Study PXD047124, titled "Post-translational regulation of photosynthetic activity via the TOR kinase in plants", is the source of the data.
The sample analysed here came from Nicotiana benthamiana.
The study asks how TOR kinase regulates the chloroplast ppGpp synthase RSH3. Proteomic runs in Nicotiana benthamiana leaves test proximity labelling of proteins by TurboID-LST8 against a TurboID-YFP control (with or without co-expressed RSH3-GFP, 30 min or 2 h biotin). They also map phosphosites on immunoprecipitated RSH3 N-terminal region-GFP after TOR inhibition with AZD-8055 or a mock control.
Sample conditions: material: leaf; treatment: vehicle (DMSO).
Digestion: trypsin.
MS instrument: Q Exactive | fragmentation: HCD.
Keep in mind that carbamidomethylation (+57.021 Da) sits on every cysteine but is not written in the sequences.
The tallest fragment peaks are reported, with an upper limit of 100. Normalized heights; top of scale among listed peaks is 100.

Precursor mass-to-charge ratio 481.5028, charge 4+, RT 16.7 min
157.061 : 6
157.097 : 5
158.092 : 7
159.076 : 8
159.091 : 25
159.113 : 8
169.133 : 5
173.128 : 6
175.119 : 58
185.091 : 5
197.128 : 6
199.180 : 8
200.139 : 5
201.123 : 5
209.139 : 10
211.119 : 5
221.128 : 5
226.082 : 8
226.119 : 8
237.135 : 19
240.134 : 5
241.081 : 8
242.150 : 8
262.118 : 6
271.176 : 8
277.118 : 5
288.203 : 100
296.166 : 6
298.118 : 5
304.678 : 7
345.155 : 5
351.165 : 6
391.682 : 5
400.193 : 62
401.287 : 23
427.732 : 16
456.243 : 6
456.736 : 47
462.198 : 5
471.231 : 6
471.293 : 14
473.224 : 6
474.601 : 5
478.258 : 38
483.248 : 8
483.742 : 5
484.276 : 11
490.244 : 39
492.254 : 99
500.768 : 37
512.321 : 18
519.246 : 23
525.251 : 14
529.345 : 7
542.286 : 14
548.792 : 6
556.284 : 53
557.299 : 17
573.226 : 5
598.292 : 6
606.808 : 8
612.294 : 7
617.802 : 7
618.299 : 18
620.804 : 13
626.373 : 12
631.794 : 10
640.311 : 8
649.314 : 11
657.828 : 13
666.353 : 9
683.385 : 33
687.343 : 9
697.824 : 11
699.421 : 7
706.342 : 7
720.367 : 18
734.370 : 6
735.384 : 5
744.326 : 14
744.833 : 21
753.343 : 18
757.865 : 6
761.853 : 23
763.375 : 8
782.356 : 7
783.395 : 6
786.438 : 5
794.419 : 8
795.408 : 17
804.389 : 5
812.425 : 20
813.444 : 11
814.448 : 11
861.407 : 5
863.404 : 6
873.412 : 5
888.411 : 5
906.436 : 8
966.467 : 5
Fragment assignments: {"y1 +R": 175.119, "y2 +I": 288.203, "y3 +I": 401.287, "y4 +E[Dehydrated]": 512.321, "y6 +GN": 683.385, "y7 +E": 812.425, "b4": 471.231, "b7++ +GRD": 400.193, "b8++ +L": 456.736, "b9++ +A": 492.254, "b10++ +Q": 556.284, "b11++ +E": 620.804, "b12++ +G": 649.314, "b13++ +N": 706.342, "b14++ +E[Dehydrated]": 761.853, "y1-NH3": 158.092, "y2-NH3": 271.176, "y5-H2O++": 304.678, "y7-H2O": 794.419, "b2-NH3": 211.119, "b7-NH3": 782.356, "b7-NH3++": 391.682, "b9-NH3": 966.467, "b9-H2O++": 483.248, "b9-NH3++": 483.742, "b11-NH3++": 612.294, "b12-H2O++": 640.311, "b13-NH3++": 697.824, "b14-NH3++": 753.343, "NE[Dehydrated] internal": 226.082}
Leading candidate: ARNEGRDLAQEGNE[Dehydrated]IIR (90%)
Chemical formula: C78H131N29O28; Calculated mass: 1921.9718 Da; Mass error: +5.3 ppm; Explained intensity: 49%; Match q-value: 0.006; Stretches of unproven order: A1-E4, G5-D7